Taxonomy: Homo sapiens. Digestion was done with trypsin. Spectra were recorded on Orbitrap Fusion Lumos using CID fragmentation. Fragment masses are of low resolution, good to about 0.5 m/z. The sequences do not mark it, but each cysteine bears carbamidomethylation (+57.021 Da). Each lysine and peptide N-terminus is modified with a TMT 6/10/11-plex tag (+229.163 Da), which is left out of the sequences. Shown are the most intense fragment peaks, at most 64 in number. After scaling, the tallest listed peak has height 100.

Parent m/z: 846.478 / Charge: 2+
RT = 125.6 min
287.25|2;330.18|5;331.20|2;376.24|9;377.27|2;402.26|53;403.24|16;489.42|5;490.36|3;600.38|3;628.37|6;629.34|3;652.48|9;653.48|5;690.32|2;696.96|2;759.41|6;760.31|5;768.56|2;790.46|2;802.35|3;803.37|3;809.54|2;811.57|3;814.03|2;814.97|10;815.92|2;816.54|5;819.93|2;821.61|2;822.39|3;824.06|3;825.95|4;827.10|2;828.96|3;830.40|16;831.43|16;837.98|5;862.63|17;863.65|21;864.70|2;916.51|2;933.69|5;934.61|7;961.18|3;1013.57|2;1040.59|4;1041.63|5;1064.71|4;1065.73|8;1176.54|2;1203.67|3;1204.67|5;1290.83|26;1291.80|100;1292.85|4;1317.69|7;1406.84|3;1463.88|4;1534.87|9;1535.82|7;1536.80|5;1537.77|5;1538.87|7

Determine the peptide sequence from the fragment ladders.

Precursor (2+) at m/z 846.478: neutral mass 1690.941 Da.

y ladder, read from the C-terminal end, beginning with water plus a proton (19.018):
y1 376.24: +357.22 = K(+229.16)
y2 489.42: +113.18 = L/I
y3 652.48: +163.06 = Y
y5 862.63: +210.15 = tentatively L/I + P, order unknown
y6 933.69: +71.06 = A
y7 1064.71: +131.02 = M
y9 1290.83: +226.12 = tentatively E + P, or L/I + L/I, order unknown
MH+ - last y ion: 401.12 = tentatively A + T, or D + G, after taking off the terminal +229.16, order unknown

For the b series, read from the N-terminus and start from a proton (1.007):
b1 287.25: +286.24 = G with the terminal +229.16
b2 402.26: +115.01 = D
b4 628.37: +226.11 = tentatively E + P, or L/I + L/I, order unknown
b5 759.41: +131.04 = M
b6 830.40: +70.99 = A
b8 1040.59: +210.19 = tentatively L/I + P, order unknown
b9 1203.67: +163.08 = Y
Between the last b ion and the whole peptide (MH+ - H2O): 470.27 = tentatively K(+229.16) + L/I, order unknown

Combined: GD<226.11>MA<210.19>YLK. These steps give only the mass of each gap. L = Leu or Ile.

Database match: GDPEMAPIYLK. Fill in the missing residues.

226.11 Da is PE, whose residues add up to 226.095.
210.19 Da is PI, whose residues add up to 210.137.
The whole peptide comes to 1690.937 Da, against 1690.941 measured.

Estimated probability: 99%
Assigned peaks: 376.24 [y1], 489.42 [y2], 652.48 [y3], 862.63 [y5], 933.69 [y6], 1064.71 [y7], 1290.83 [y9], 287.25 [b1], 402.26 [b2], 628.37 [b4], 759.41 [b5], 830.40 [b6], 1040.59 [b8], 1203.67 [b9], 600.38 [a4], 377.27 [y1 iso1], 403.24 [b2 iso1], 629.34 [b4 iso1], 653.48 [y3 iso1]